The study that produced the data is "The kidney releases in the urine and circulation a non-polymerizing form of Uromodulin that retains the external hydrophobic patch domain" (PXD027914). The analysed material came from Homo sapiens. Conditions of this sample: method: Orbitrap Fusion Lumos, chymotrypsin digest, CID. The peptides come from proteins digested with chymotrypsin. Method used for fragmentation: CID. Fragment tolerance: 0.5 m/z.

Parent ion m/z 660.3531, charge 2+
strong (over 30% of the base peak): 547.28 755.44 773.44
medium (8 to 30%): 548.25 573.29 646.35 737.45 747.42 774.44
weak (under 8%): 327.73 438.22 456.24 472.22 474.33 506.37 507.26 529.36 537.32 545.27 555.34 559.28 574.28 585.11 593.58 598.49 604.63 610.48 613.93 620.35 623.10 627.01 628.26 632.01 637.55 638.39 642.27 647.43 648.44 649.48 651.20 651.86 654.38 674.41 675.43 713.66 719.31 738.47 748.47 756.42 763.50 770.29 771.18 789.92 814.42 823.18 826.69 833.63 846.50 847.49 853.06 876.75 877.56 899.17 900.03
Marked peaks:
m/z 547.28: y6
m/z 646.35: y7 +V
m/z 747.42: y8 +T
m/z 846.50: y9 +V
m/z 573.29: b6
m/z 674.41: b7 +T
m/z 773.44: b8 +V
m/z 529.36: y6-18
m/z 456.24: b5-18
m/z 555.34: b6-18
m/z 755.44: b8-18
m/z 548.25: y6 iso1
m/z 574.28: b6 iso1
m/z 647.43: y7 iso1
m/z 675.43: b7 iso1
m/z 748.47: y8 iso1
m/z 756.42: b8-18 iso1
m/z 774.44: b8 iso1
m/z 847.49: y9 iso1
First choice: SLSSVVTVPSSSLG [90%]
Modifications: none | Monoisotopic mass: 1318.6980 Da | Error: -4.8 ppm | Share of listed intensity explained: 73% | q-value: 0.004 | Specificity: one end was not made by the enzyme | Order not fixed by the main ion series: S1-V5, P9-G14